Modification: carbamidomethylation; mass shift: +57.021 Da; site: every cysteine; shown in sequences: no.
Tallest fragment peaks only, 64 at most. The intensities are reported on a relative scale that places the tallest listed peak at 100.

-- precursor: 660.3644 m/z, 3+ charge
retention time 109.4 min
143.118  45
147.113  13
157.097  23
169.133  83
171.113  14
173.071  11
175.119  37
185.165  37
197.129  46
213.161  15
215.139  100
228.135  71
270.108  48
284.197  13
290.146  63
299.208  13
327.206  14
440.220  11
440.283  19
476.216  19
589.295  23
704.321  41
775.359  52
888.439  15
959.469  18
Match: GVAVLVIPGDVALADIADDR [99%]
PTMs: none | Chemical formula: C87H147N23O29 | Precursor mass error: -1.1 ppm | Order taken from the database: G1-V2, V6-V11, A17-D18
Marked peaks:
b3	228.14
y2	290.15
y7	775.36
internal PGD	270.11
internal VA-CO	143.12
y6	704.32
internal VL-CO	185.17
y1	175.12
b2	157.10
y5	589.30
y4	476.22
b5	440.28
y9	959.47
internal VL	213.16
y8	888.44
b4	327.21
internal VA	171.11
internal AVL	284.20
a4	299.21

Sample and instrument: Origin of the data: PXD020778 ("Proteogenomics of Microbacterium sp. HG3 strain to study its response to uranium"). Source species: Microbacterium sp. Sample conditions: strain: HG3. Cleavage enzyme: trypsin. Data acquired on Q Exactive HF.